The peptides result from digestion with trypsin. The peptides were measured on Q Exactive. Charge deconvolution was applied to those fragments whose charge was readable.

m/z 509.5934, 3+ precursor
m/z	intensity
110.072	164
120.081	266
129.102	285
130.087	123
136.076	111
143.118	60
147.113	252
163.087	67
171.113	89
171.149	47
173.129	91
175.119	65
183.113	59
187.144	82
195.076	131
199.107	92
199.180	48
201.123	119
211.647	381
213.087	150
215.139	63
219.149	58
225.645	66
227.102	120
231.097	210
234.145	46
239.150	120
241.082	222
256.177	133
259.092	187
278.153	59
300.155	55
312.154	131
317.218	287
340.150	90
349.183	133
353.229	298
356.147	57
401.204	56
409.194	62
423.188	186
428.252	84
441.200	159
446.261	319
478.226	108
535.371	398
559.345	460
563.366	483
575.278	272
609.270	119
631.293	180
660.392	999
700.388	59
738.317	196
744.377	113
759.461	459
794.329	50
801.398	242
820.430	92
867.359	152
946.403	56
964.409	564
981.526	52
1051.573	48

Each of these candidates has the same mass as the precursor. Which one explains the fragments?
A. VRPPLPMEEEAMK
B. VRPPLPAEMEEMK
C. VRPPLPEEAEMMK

Final answer: C, VRPPLPEEAEMMK.

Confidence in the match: secure, 99%
Peak assignments: b2-NH3^2 at 120.081, y1-H2O at 129.102, y1-NH3 at 130.087, y1 at 147.113, b4^2 at 225.645, b2-NH3 at 239.150, b2 at 256.177, y2 at 278.153, b3 at 353.229, int(PEE) at 356.147, y3 at 409.194, a5 at 535.371, b5 at 563.366, y5 at 609.270, y6 at 738.317, y7 at 867.359, y8-H2O at 946.403, y8 at 964.409